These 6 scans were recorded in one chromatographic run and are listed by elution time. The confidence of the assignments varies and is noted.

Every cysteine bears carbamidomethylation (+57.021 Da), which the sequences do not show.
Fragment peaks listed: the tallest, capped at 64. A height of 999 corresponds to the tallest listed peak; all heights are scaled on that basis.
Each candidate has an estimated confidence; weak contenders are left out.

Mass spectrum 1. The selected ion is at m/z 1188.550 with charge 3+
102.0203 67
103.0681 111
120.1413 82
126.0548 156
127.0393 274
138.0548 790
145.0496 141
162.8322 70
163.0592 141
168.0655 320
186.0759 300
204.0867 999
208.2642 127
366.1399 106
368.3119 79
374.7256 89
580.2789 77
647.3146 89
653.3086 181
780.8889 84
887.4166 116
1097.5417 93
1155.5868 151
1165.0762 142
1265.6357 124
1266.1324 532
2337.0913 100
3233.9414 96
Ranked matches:
#1 ELEDDEQFVSLYGTEEYLHPDM[Oxidation]YERAVLR at M+1 (confidence 50%)
#2 ELEDDEQFVSLYGTEEYLHP[Oxidation]DMYERAVLR at M+1 (confidence 5%)
The peaks do not settle the modification site.
Peak assignments for the leading candidate: 1265.6357 = y_10

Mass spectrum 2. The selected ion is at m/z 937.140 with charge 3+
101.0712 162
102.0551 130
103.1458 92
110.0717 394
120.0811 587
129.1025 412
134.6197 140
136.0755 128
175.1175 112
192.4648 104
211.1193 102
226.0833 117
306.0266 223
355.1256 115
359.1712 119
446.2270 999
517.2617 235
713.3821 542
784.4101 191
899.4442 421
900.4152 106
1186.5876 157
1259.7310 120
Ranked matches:
#1 FTQQDIDEAKLSVFSTVDAPVAPSDK at M+1 (confidence 60%)
Peak assignments: 101.0712 = Q immonium; 102.0551 = E immonium; 120.0811 = F immonium; 129.1025 = y_1-H2O; 359.1712 = b_3-H2O; 446.2270 = y_4; 517.2617 = y_5; 713.3821 = y_7; 784.4101 = y_8; 899.4442 = y_9; 1186.5876 = y_12

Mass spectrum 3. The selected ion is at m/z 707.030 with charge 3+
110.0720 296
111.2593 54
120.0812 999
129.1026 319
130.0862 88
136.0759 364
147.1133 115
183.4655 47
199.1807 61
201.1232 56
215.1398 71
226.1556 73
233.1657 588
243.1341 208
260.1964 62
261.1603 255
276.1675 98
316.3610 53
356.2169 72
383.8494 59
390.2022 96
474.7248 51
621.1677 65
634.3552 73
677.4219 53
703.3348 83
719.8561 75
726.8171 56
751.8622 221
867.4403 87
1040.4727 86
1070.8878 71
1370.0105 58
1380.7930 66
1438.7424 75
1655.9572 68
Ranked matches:
#1 FLELLPKDSDYYNM[Oxidation]LLK at M+1 (confidence 90%)
Peak assignments: 120.0812 = F immonium; 129.1026 = y_1-H2O; 130.0862 = y_1-NH3; 136.0759 = Y immonium; 147.1133 = y_1; 215.1398 = internal-LE-CO; 226.1556 = internal-PK; 233.1657 = a_2; 243.1341 = internal-LE; 260.1964 = y_2; 261.1603 = b_2; 356.2169 = internal-LEL; 390.2022 = b_3; 634.3552 = y_5; 703.3348 = y_11 2+; 751.8622 = y_12 2+

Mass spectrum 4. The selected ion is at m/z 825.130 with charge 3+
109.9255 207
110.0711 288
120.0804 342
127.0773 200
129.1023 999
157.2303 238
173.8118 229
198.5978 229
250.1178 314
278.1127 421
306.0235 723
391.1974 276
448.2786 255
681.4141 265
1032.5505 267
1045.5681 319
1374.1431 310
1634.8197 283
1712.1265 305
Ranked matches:
#1 NYLKEALVNIIAVHAEVFTISK at M+1 (confidence 55%)
#2 NYLKEALVN[Deamidated]IIAVHAEVFTISK (confidence 5%)
The extra dalton could be deamidation or an isotope peak.
Peak assignments for the leading candidate: 110.0711 = H immonium; 120.0804 = F immonium; 129.1023 = y_1-H2O; 250.1178 = a_2; 278.1127 = b_2; 391.1974 = b_3; 448.2786 = y_4; 1045.5681 = b_9

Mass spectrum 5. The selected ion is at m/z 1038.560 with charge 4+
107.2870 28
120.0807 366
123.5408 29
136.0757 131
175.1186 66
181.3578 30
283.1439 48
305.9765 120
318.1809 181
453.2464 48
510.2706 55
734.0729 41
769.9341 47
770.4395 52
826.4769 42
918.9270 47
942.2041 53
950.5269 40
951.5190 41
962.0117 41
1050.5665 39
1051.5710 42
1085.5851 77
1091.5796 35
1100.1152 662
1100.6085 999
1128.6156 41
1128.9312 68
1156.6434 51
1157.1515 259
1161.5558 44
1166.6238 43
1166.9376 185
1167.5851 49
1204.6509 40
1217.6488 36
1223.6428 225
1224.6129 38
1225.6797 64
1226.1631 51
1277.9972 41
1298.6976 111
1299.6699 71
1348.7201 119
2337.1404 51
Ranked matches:
#1 LGFYGLDESDLDKVFHLPTTTFIGGQESALPLREIIR at M+3 (confidence 90%)
Peak assignments: 120.0807 = F immonium; 136.0757 = Y immonium; 175.1186 = y_1; 318.1809 = b_3; 769.9341 = y_14 2+; 770.4395 = y_14 2+ isotope; 826.4769 = y_15 2+; 918.9270 = b_16 2+; 950.5269 = y_17 2+; 1051.5710 = y_19 2+; 1091.5796 = y_20-NH3 2+; 1100.1152 = y_20 2+; 1100.6085 = y_20 2+ isotope; 1156.6434 = y_21 2+; 1157.1515 = y_21 2+ isotope; 1166.6238 = y_31 3+; 1298.6976 = y_23 2+

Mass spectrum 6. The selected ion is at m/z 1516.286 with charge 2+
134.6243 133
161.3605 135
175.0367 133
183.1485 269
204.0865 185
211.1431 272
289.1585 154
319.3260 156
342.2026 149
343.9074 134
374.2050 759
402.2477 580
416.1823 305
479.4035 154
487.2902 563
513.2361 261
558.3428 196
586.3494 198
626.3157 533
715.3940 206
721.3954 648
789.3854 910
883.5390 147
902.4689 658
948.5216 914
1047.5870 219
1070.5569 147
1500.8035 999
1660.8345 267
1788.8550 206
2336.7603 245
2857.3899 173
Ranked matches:
#1 [Acetyl]-LMEPIYLVEIQCPEQVVGGIYGVLNR (confidence 90%)
Peak assignments: 183.1485 = internal-PI-CO; 211.1431 = internal-PI; 289.1585 = y_2; 342.2026 = internal-LVE; 374.2050 = internal-PIY; 402.2477 = y_3; 416.1823 = b_3; 487.2902 = internal-PIYL; 513.2361 = b_4; 558.3428 = y_5; 626.3157 = b_5; 715.3940 = internal-PIYLVE; 721.3954 = y_6; 789.3854 = b_6; 902.4689 = b_7; 948.5216 = y_9; 1047.5870 = y_10; 1500.8035 = y_14; 1660.8345 = y_15; 2857.3899 = b_25

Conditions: organism=Homo sapiens. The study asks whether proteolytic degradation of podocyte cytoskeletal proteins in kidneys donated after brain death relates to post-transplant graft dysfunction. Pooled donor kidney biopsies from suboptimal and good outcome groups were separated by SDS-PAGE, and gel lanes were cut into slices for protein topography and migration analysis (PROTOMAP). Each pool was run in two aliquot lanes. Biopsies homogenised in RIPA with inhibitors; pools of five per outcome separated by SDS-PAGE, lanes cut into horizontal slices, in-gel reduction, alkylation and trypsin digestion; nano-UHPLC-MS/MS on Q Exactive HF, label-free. Sample conditions: run type: fraction series; material: kidney cortex biopsy, pooled; fraction: gel slice 07. The protein sample was treated with trypsin for digestion. The experiment used Q Exactive HF as its mass spectrometer.